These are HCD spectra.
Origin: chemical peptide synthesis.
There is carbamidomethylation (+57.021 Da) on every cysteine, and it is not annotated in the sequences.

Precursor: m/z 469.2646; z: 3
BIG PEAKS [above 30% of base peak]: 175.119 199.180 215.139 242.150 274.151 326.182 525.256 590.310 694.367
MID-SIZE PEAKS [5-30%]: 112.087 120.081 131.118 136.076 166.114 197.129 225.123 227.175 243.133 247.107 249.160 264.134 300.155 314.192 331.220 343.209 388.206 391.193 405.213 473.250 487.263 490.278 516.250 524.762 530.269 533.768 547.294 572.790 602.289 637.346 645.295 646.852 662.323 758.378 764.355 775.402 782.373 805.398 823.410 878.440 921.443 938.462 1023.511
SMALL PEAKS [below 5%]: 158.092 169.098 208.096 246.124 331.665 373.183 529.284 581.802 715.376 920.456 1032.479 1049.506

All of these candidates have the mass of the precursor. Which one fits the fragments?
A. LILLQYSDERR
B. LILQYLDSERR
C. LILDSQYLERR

B, peptide LILQYLDSERR. Count the b and y ions that match: 9 for A, 14 for B and 7 for C.

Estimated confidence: 99%
Ion assignments:
- 112.087: R-NH3 immonium
- 136.076: Y immonium
- 158.092: y1-NH3
- 166.114: y2^2
- 175.119: y1
- 199.180: a2
- 227.175: b2
- 242.150: int(LQ)
- 274.151: y4^2
- 314.192: y2-NH3
- 331.220: y2
- 331.665: y5^2
- 373.183: int(SER)
- 388.206: y6^2
- 405.213: int(LQY)
- 524.762: y8-H2O^2
- 525.256: y8-NH3^2
- 529.284: y4-H2O
- 530.269: y4-NH3
- 533.768: y8^2
- 547.294: y4
- 581.802: y9-NH3^2
- 590.310: y9^2
- 645.295: y5-NH3
- 646.852: y10^2
- 662.323: y5
- 758.378: y6-NH3
- 775.402: y6
- 920.456: y7-H2O
- 921.443: y7-NH3
- 938.462: y7
- 1049.506: y8-NH3